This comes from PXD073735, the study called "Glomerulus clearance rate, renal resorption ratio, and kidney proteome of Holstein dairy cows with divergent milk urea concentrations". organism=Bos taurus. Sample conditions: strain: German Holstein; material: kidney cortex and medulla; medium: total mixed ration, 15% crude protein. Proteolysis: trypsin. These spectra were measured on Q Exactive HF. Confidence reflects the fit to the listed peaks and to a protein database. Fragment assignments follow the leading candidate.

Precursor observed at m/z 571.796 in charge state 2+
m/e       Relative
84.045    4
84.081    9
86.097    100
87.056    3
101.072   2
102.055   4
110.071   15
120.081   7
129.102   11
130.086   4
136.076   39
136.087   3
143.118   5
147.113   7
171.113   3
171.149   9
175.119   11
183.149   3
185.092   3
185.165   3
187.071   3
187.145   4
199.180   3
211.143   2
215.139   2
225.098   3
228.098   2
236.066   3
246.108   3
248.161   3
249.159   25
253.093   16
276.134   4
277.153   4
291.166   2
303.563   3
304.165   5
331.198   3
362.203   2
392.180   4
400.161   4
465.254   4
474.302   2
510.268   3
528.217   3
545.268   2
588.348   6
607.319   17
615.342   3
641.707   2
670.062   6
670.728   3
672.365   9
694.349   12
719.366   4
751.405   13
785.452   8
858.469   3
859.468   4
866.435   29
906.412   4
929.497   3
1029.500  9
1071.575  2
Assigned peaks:
- 175.119: y(1) +R
- 474.302: y(4) +SVI
- 588.348: y(5) +N
- 751.405: y(6) +Y
- 866.435: y(7) +D
- 1029.500: y(8) +Y
- 277.153: b(2) +IY
- 392.180: b(3) +D
- 249.159: a(2)
- 86.097: L/I immonium
- 87.056: N immonium
- 136.076: Y immonium
Call: IYDYNSVIR
Reliability: 99%
Not ruled out: none close
Mods: none
Elemental formula: C52H79N13O16
Matched intensity: 50%
From protein: Sorting nexin (SNX9, F1N6W6)
Taxon: Bos taurus
Observed mass: 1141.577 Da
Order not shown by the fragments: S6-I8
Likely interfering peptide: DHFQLGTLSHTLNTK (3+, m/z 571.30): y(1) 147.113, y(2) 248.161, b(2) 253.093, y(3) 362.203, b(3) 400.161, b(4) 528.217, y(10) 1071.575